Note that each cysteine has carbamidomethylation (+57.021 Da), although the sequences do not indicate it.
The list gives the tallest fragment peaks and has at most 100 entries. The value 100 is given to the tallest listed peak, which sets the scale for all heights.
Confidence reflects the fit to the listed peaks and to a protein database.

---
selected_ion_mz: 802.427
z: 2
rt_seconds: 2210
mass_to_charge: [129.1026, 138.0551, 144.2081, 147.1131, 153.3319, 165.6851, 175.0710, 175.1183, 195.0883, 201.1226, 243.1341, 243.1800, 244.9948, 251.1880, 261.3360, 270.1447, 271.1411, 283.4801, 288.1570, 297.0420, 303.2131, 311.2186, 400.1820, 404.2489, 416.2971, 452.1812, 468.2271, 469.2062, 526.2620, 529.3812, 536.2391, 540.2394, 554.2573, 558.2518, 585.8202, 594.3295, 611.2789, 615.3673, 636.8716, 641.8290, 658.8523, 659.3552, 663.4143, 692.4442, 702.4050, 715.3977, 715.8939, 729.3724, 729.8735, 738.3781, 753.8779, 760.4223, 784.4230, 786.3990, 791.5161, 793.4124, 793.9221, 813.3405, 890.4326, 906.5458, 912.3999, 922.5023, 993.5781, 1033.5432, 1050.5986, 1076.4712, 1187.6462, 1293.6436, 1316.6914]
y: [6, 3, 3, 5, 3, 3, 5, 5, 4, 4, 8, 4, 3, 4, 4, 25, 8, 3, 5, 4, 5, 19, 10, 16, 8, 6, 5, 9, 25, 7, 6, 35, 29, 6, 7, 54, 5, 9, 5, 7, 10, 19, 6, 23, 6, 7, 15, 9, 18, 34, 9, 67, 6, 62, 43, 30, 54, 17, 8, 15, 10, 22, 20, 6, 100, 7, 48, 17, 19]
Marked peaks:
147.1131 → y1 +K
303.2131 → y2 +R
416.2971 → y3 +L
529.3812 → y4 +L
692.4442 → y5 +Y
791.5161 → y6 +V
906.5458 → y7 +D
993.5781 → y8 +S
1050.5986 → y9 +G
1187.6462 → y10 +H
594.3295 → y10(2+)
1316.6914 → y11 +E
658.8523 → y11(2+)
715.3977 → y12(2+) +L
175.0710 → b2 +SS
288.1570 → b3 +L
554.2573 → b5 +EH
611.2789 → b6 +G
813.3405 → b8 +SD
912.3999 → b9 +V
729.3724 → b13(2+)
129.1026 → y1-18
585.8202 → y10-17(2+)
270.1447 → b3-18
536.2391 → b5-18
526.2620 → a5
793.4124 → prec-18(2+)
793.9221 → prec-17(2+)
195.0883 → internal HG
201.1226 → internal SL
243.1341 → internal LE
Candidates:
* SSLEHGSDVYLLRK	confident
Mods: none
Chemical formula: C70H114N20O23
Monoisotopic mass: 1602.8366 Da
Bonds covered: 12 of 13
Source protein: General transcription factor II-I repeat domain-containing protein 1 (GTF2IRD1, Q9UHL9)
Organism: Homo sapiens
Neutral mass: 1602.839 Da

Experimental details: Sample organism: Homo sapiens. Conditions of this sample: strain: U2OS; treatment: hydroxyurea; time: 2 h; extract: His10-SUMO-2 conjugate purification (denaturing). Enzyme: trypsin. Fragmentation | HCD.